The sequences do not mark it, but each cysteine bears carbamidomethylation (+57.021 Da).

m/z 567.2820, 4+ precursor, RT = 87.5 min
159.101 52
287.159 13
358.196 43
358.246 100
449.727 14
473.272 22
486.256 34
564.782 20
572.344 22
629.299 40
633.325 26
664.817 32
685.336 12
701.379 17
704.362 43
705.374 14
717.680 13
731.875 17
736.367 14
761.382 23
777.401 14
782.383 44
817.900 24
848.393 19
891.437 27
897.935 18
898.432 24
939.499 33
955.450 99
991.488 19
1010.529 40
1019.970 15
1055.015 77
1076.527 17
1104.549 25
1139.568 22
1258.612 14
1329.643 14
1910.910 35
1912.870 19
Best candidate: VLAGDVETHAEMVHGAFQAQR
Certainty: confident, 99%
Could also be: none found
PTMs: none
Precursor mass error: +1.3 ppm
Intensity explained: 75%
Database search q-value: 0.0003
Source protein: Adenylyl cyclase-associated protein 2 (Cap2, Q9CYT6)
Protein's organism: Mus musculus
Precursor neutral mass: 2265.099 Da
Residues the ladder does not order: L2-G4, T8-H9, M12-V13
Peak assignments: 777.401 y7, 159.101 z1 +R, 287.159 z2 +Q, 358.196 z3 +A, 486.256 z4 +Q, 633.325 z5 +F, 704.362 z6 +A, 761.382 z7 +G, 898.432 z8 +H, 449.727 z8(2+), 564.782 z10(2+) +MV, 629.299 z11(2+) +E, 664.817 z12(2+) +A, 848.393 z15(2+) +ETH, 897.935 z16(2+) +V, 717.680 z20(3+), 358.246 c4, 473.272 c5 +D, 572.344 c6 +V, 701.379 c7 +E, 939.499 c9 +TH, 1010.529 c10 +A, 1139.568 c11 +E, 685.336 c13(2+) +MV, 782.383 c15(2+) +HG, 817.900 c16(2+) +A, 891.437 c17(2+) +F, 1055.015 c20(2+) +QAQ, 1329.643 z12+1

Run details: Sampled organism(s): Mus musculus. Cleaved with trypsin. Spectra were acquired by ETD fragmentation; the instrument was LTQ Orbitrap Elite.